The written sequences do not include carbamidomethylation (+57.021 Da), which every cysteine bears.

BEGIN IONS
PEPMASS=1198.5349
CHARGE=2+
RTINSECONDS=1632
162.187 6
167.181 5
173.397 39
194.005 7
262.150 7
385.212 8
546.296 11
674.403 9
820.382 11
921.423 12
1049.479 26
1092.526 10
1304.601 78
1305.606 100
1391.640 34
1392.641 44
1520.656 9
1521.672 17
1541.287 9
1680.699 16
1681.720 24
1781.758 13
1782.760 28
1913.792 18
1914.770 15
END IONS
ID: LVNGVMTCESPGTGATN[+0.9840]CGAGVSR
Assignment confidence: 0.15
Not ruled out: LVN[+0.9840]GVMTCESPGTGATNCGAGVSR, probability 0.15; another sequence or form, probability 0.70
Labelled peaks (first sequence):
262.150: y2
546.296: y6
1305.606: y14
1392.641: y15
1521.672: y16
1681.720: y17
1782.760: y18
1913.792: y19

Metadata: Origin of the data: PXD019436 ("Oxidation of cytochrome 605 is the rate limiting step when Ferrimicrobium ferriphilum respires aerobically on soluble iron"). Species sampled: Ferrimicrobium acidiphilum DSM 19497. Recorded for this sample: run type: fraction series; strain: DSM 19497; material: cells; fraction: basic reverse phase fraction 06. The proteins underwent trypsin digestion. Instrument: Orbitrap Fusion (fragmentation by HCD).